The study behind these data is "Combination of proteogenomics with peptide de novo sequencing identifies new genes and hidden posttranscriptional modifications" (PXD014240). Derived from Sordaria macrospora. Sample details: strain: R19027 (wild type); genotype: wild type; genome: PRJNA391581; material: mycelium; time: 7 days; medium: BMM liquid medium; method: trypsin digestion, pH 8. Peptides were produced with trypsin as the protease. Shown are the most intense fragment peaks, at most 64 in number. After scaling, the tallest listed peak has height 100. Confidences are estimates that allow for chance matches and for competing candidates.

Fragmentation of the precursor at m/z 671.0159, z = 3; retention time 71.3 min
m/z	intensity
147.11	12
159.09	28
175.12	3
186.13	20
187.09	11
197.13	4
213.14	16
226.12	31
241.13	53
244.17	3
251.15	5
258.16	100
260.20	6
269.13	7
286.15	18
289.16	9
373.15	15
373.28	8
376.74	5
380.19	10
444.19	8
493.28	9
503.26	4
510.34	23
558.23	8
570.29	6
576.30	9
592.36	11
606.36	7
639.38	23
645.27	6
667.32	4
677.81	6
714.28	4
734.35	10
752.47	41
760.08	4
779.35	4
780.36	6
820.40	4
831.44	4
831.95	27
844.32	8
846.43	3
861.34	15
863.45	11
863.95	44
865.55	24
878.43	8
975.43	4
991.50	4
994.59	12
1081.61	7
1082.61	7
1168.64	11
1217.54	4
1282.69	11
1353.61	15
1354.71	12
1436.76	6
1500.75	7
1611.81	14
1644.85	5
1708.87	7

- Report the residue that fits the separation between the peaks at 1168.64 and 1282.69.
  The gap comes to 114.05. The residue that fits is asparagine (N), residue mass 114.04.

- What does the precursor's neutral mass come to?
  2010.026 Da. Working: subtract the proton mass 1.00728 from the m/z, then multiply by 3.

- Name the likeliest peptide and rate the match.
  WVPQM(ox)ANSSEILEHLLK (firm)

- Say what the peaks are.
  y1 at 147.11, W immonium at 159.09, VP internal at 197.13, PQ internal at 226.12, HL internal at 251.15, a2 at 258.16, y2 at 260.20, b2 at 286.15, PQM(ox) internal at 373.15, y3 at 373.28, y6++ at 376.74, LEH internal at 380.19, PQM(ox)A internal at 444.19, ILEH internal at 493.28, y4 at 510.34, PQM(ox)AN internal at 558.23, y5 at 639.38, PQM(ox)ANS internal at 645.27, y6 at 752.47, y15-CH4SO++ at 831.44, y15++ at 863.45, y7 at 865.55, y8 at 994.59, y9 at 1081.61, y9 M+1 at 1082.61, y10 at 1168.64, y11 at 1282.69, y13 at 1500.75, y14-NH3 at 1611.81, y15-NH3 at 1708.87

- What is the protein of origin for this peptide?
  hydroxymethylglutaryl-CoA lyase (SMACR_04155, A0A8S8ZMD5), residues 118 to 134.

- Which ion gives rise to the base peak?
  At m/z 258.16: a2, corresponding to the first 2 residues (WV), charge 1+, minus CO.

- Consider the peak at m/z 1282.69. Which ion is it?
  Ion: y11. m/z: 1282.69. Corresponds to the last 11 residues (NSSEILEHLLK), charge 1+.

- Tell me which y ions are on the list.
  y1, y2, y3, y4, y5, y6, y7, y8, y9, y10, y11, y13 and y15.